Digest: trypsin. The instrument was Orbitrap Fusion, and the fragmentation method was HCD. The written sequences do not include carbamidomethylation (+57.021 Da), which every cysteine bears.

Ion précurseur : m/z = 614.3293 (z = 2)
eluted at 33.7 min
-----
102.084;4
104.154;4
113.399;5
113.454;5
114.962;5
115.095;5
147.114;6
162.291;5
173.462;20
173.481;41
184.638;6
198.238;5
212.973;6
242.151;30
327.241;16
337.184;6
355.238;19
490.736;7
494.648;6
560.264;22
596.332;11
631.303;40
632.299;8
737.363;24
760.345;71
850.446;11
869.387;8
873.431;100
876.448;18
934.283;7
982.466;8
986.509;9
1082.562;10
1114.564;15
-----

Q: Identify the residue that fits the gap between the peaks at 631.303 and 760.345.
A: The separation is 129.042, consistent with glutamate (E) at residue mass 129.043.

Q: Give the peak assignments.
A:
| m/z | ion |
|---|---|
| 242.151 | b3 |
| 327.241 | a4 |
| 355.238 | b4 |
| 560.264 | y5 |
| 631.303 | y6 |
| 760.345 | y7 |
| 873.431 | y8 |
| 986.509 | y9 |
| 1114.564 | y11 |

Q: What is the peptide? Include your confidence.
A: IGAILEAGCAPR
Reliability: confident

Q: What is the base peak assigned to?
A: m/z 873.431: y8, the last 8 residues (LEAGCAPR), charge 1+.

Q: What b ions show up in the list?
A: b3 and b4.